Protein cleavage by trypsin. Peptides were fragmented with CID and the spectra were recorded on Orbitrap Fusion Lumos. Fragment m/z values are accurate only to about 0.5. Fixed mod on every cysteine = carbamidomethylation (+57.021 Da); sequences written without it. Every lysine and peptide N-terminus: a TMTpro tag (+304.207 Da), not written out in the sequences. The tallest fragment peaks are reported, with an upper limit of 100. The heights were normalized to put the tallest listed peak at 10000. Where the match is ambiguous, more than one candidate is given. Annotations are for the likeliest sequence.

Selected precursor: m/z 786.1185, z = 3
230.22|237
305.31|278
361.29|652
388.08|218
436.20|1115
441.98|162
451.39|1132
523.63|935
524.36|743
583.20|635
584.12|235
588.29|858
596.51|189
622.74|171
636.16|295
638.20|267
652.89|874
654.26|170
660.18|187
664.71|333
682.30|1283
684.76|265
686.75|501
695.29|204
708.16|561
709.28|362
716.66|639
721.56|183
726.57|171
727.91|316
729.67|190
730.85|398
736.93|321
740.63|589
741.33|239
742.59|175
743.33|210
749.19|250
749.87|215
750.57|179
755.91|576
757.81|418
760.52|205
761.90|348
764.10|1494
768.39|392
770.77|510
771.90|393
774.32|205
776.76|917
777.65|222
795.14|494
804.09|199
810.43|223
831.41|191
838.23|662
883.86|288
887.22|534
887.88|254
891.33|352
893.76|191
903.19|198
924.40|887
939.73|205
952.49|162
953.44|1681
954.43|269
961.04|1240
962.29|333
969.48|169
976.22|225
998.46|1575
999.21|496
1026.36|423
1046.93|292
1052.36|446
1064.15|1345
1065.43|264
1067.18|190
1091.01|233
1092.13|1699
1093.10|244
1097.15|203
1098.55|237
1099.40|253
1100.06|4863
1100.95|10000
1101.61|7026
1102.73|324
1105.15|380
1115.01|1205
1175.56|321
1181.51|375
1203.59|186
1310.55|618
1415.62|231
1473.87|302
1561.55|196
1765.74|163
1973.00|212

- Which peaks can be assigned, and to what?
  451.39 -> y1 +K | 523.63 -> y3 2+ +YK | 1175.56 -> y4 +E | 588.29 -> y4 2+ | 652.89 -> y5 2+ +E | 961.04 -> y10 2+ | 436.20 -> b1 +M | 583.20 -> b2 +F | 682.30 -> b3 +V | 924.40 -> b5 +LE | 1052.36 -> b6 +Q | 1181.51 -> b7 +E | 1310.55 -> b8 +E | 953.44 -> b10 2+ +YK | 584.12 -> b2 isotope

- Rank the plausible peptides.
  #1 MFVLEQEEYKK - confident

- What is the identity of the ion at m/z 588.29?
  m/z 588.29 is y4 2+: the last 4 residues (EYKK), charge 2+.

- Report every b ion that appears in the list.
  b1, b2, b3, b5, b6, b7, b8 and b10.